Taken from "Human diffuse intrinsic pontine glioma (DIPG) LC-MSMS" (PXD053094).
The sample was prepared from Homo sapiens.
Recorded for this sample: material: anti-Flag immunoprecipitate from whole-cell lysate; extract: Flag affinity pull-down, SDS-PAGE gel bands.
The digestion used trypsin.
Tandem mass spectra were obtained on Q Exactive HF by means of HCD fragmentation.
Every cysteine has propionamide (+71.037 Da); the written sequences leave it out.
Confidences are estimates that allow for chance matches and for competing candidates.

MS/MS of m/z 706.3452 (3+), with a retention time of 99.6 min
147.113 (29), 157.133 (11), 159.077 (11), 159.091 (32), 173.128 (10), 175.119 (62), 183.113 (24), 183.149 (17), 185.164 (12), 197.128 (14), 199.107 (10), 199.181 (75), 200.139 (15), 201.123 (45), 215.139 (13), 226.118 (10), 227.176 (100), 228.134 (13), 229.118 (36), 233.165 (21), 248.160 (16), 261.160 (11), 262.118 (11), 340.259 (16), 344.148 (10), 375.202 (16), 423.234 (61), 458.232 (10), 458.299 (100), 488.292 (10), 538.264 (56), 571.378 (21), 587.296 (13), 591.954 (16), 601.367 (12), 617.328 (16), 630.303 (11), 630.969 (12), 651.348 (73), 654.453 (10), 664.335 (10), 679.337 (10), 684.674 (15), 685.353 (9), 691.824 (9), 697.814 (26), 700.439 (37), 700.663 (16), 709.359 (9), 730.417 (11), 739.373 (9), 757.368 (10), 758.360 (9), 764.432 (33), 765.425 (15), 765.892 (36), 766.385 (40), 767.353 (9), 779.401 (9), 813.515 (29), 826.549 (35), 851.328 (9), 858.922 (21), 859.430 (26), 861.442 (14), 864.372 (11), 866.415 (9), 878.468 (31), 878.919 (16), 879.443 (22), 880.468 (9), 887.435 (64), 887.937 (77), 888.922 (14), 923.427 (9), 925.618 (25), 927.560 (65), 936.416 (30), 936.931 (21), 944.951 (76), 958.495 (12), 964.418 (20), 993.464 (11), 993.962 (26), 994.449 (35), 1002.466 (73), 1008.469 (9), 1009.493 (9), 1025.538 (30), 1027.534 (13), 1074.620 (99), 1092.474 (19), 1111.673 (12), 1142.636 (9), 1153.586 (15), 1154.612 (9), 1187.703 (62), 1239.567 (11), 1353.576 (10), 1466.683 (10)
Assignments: none made
Plausible peptides: none found